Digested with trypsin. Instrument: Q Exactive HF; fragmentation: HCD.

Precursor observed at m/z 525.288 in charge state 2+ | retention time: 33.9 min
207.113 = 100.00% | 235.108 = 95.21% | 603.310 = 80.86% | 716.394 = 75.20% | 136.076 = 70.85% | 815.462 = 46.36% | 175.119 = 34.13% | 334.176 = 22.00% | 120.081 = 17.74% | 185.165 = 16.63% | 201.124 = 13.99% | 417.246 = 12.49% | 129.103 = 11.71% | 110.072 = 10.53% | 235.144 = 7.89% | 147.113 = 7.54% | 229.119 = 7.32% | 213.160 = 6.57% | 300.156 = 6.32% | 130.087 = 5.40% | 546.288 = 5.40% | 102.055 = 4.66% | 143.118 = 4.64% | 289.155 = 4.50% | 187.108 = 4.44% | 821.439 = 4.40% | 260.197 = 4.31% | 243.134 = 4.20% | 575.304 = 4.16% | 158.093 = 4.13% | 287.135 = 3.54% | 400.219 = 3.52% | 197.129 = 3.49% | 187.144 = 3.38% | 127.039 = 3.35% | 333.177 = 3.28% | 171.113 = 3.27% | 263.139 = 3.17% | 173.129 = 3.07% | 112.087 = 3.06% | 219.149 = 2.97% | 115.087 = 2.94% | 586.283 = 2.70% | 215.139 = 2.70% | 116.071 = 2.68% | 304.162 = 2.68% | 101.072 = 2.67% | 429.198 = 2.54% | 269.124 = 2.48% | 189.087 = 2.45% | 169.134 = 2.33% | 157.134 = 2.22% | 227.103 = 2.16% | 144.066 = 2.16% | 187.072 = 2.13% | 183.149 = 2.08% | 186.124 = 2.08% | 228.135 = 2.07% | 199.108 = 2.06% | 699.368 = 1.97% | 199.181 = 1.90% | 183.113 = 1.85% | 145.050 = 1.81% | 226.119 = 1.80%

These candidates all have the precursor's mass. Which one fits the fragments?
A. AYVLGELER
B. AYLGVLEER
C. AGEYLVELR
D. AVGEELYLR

A fits best. The b and y ions that match come to 9 for A, 5 for B, 2 for C and 3 for D.

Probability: 0.99
What each peak is: 175.119 (y1), 304.162 (y2), 417.246 (y3), 546.288 (y4), 603.310 (y5), 716.394 (y6), 815.462 (y7), 235.108 (b2), 334.176 (b3), 158.093 (y1-NH3), 287.135 (y2-NH3), 400.219 (y3-NH3), 586.283 (y5-NH3), 699.368 (y6-NH3), 207.113 (a2), 143.118 (int LG-CO), 171.113 (int LG), 185.165 (int VL-CO), 187.072 (int GE), 213.160 (int VL), 215.139 (int EL-CO), 235.144 (int YV-CO), 243.134 (int EL), 263.139 (int YV), 300.156 (int LGE), 429.198 (int GELE), 102.055 (imm. E), 112.087 (imm. R-NH3), 136.076 (imm. Y)